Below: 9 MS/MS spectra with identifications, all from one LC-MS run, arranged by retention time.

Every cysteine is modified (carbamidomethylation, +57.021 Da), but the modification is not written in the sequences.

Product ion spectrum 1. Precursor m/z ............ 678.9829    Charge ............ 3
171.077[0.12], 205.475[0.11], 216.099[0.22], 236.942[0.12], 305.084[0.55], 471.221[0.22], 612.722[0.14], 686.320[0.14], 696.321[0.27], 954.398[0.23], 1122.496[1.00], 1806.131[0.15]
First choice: TNPSTGQVQPAEEYGEEAK
Estimated confidence: good
Modifications: none | Molecular formula: C85H131N23O35
Peak assignments: y10 at 1122.496, y6 at 696.321, y8 at 954.398, b2 at 216.099, internal PSTGQ at 471.221, b7 at 686.320

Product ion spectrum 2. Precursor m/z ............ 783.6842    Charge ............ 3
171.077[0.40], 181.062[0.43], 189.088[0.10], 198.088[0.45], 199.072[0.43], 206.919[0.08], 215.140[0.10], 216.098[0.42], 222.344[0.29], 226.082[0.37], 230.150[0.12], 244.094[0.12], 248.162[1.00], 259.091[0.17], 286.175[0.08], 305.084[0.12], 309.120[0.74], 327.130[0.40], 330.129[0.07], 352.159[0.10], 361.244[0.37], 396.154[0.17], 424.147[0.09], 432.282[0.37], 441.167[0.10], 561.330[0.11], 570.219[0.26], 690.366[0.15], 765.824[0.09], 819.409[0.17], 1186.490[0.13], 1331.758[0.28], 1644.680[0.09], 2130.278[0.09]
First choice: ESQNEEDEDRGQLEEEALTK
Estimated confidence: good
Modifications: none | Molecular formula: C93H149N27O44
Peak assignments: y2 at 248.162, internal SQ-H2O at 198.088, b2-H2O at 199.072, internal SQ at 216.098, b3-H2O at 327.130, internal NE-H2O at 226.082, y4 at 432.282, y3 at 361.244, b5-H2O at 570.219, y7 at 819.409, internal EE at 259.091, y6 at 690.366, y2-H2O at 230.150, internal NE at 244.094, y5 at 561.330, b4-H2O at 441.167, internal LT at 215.140, a2 at 189.088, b13(2+) at 765.824, internal ALT at 286.175, internal EEA at 330.129

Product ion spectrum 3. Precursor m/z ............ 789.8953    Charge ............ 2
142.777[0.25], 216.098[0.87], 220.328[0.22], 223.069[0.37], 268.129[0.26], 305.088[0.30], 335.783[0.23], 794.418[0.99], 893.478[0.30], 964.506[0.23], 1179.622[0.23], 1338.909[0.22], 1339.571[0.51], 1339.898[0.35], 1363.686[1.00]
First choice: SQPSTNAVSASNLFR
Estimated confidence: good
Modifications: none | Molecular formula: C66H107N21O24
Peak assignments: y13 at 1363.686, y7 at 794.418, b2 at 216.098, y8 at 893.478, y9 at 964.506, y11 at 1179.622

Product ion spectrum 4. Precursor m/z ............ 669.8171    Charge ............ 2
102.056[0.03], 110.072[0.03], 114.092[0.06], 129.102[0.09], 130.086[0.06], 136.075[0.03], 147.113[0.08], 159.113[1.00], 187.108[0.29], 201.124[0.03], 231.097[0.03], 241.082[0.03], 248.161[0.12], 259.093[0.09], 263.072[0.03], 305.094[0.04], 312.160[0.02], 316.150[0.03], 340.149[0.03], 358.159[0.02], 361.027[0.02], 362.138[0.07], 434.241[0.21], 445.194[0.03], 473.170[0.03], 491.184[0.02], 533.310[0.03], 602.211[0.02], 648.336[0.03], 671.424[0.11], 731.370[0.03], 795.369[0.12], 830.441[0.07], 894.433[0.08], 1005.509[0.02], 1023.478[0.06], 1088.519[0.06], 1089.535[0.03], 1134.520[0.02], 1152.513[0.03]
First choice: SVEEVM(+15.99)DVWTK
Estimated confidence: firm
Modifications: oxidation on M6 | Molecular formula: C58H91N13O21S
Peak assignments: a2 at 159.113, b2 at 187.108, y3 at 434.241, y6 at 795.369, y2 at 248.161, y1-H2O at 129.102, internal EE at 259.093, y1 at 147.113, y7 at 894.433, internal VM(+15.99)D at 362.138, y7-CH4SO at 830.441, y8 at 1023.478, y1-NH3 at 130.086, y5 at 648.336, b3 at 316.150, y4 at 533.310, y9 at 1152.513, imm. E at 102.056, b4 at 445.194, internal EE-CO at 231.097, internal VEE-H2O at 340.149, y6-CH4SO at 731.370, internal M(+15.99)D at 263.072, internal EE-H2O at 241.082, internal EVM(+15.99)D at 491.184, internal VEE at 358.159, y9-H2O at 1134.520

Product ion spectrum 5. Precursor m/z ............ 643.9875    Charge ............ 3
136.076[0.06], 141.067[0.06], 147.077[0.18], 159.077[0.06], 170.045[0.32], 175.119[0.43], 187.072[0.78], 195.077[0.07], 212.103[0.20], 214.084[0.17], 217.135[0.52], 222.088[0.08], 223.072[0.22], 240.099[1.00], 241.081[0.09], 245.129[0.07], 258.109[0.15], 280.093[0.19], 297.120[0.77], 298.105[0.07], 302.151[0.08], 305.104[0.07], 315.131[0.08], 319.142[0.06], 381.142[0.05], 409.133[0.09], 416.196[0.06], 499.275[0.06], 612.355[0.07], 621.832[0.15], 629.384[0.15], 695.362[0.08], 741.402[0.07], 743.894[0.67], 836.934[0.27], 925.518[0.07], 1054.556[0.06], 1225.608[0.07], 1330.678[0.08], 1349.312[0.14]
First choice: EQGEPFGNEALELANRR
Estimated confidence: good
Modifications: none | Molecular formula: C81H128N26O29
Peak assignments: b2-H2O at 240.099, internal GE at 187.072, b3-H2O at 297.120, y13(2+) at 743.894, internal PF-CO at 217.135, y1 at 175.119, y15(2+) at 836.934, y5 at 629.384, y11(2+) at 621.832, b2 at 258.109, b2-NH3 at 241.081, y12(2+) at 695.362, b3 at 315.131, internal PFG at 302.151, y8-NH3 at 925.518, y6-NH3 at 741.402, internal PF at 245.129, b3-NH3 at 298.105, y5-NH3 at 612.355, y4-NH3 at 499.275, internal GE-CO at 159.077, internal PFGN at 416.196, internal FGN at 319.142

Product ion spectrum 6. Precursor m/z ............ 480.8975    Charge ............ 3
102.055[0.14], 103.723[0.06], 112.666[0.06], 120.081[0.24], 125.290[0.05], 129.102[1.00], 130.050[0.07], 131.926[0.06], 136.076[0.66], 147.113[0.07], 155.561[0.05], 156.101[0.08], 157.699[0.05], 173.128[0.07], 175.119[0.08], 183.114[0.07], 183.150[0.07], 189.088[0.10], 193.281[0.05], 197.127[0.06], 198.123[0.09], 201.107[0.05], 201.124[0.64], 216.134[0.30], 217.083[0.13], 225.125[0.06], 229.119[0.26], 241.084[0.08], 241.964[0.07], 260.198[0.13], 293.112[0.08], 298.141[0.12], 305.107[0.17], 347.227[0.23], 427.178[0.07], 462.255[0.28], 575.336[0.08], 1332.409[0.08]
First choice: DLSEYEELDSKL
Estimated confidence: good
Modifications: none | Molecular formula: C62H97N13O26
Peak assignments: imm. Y at 136.076, a2 at 201.124, internal SK at 216.134, y4 at 462.255, b2 at 229.119, y3 at 347.227, imm. E at 102.055, internal SE at 217.083, y2 at 260.198, b3-H2O at 298.141, internal SE-CO at 189.088, internal SK-H2O at 198.123, internal EY at 293.112, y5 at 575.336, b4-H2O at 427.178

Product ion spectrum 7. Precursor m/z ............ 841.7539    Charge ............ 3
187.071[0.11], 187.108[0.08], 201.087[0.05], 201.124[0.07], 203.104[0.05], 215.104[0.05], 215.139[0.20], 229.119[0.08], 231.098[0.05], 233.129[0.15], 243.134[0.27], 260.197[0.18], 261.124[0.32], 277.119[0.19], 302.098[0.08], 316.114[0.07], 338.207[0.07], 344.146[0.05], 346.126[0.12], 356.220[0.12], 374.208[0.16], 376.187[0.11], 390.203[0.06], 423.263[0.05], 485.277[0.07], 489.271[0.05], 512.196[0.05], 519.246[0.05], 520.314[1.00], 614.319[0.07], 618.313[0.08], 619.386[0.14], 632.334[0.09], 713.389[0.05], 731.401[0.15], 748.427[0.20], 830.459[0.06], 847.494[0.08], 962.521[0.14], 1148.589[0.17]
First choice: ELIFEVVTEDAEGEDVEVPYIK
Estimated confidence: firm
Modifications: none | Molecular formula: C114H175N23O41
Peak assignments: y4 at 520.314, internal PY at 261.124, b2 at 243.134, y6 at 748.427, a2 at 215.139, internal FE at 277.119, y2 at 260.197, y10 at 1148.589, internal PYI at 374.208, b6 at 731.401, internal PY-CO at 233.129, y8 at 962.521, y5 at 619.386, internal TED at 346.126, b3 at 356.220, internal DA at 187.071, internal FEV at 376.187, b5 at 632.334, internal GED at 302.098, y7 at 847.494, internal DV-CO at 187.108, internal EV at 229.119, b3-H2O at 338.207, b5-H2O at 614.319, internal EDA at 316.114, internal VT at 201.124, b4-H2O at 485.277, internal IFE at 390.203, b7 at 830.459, y3 at 423.263, internal AE at 201.087, b6-H2O at 713.389, internal DV at 215.104, internal IFEV at 489.271, internal TE at 231.098, internal EDV at 344.146, internal TE-CO at 203.104

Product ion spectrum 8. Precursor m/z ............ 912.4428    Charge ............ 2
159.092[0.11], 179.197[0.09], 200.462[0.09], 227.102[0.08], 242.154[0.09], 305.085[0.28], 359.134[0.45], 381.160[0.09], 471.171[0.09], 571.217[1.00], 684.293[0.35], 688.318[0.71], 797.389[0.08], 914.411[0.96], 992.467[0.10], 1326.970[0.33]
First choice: (-17.03)-QTWGDLLLPEPEEDAK
Estimated confidence: good
Modifications: cyclisation to pyroglutamate on the N-terminus | Molecular formula: C82H122N18O29
Peak assignments: b5 at 571.217, y8 at 914.411, y6 at 688.318, internal WGD at 359.134, b6 at 684.293, imm. W at 159.092, internal PEED at 471.171, b3-H2O at 381.160, b7 at 797.389, internal PE at 227.102

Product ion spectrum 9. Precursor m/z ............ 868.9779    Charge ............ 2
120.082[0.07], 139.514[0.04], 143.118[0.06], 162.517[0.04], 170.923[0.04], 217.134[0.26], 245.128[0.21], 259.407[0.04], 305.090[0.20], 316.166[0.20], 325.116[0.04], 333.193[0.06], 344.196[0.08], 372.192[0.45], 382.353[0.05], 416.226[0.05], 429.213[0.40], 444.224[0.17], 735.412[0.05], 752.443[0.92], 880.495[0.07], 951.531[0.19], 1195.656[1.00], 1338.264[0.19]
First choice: (-17.03)-QFLGIPFAQPPVGNLR
Estimated confidence: good
Modifications: cyclisation to pyroglutamate on the N-terminus | Molecular formula: C83H125N21O20
Peak assignments: y11 at 1195.656, y7 at 752.443, b3 at 372.192, b4 at 429.213, internal PF-CO at 217.134, internal PF at 245.128, internal PFA at 316.166, y9 at 951.531, internal PFAQ at 444.224, a3 at 344.196, y8 at 880.495, imm. F at 120.082, y7-NH3 at 735.412

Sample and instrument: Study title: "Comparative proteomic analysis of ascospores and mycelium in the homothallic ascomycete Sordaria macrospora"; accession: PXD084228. organism=Sordaria macrospora. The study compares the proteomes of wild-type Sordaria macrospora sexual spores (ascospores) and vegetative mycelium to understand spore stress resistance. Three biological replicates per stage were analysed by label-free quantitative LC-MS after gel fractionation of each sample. Sample conditions: genotype: wild type; medium: SWG medium. The peptides come from proteins digested with trypsin. Mass spectrometer: Q Exactive HF. Fragmentation method: HCD.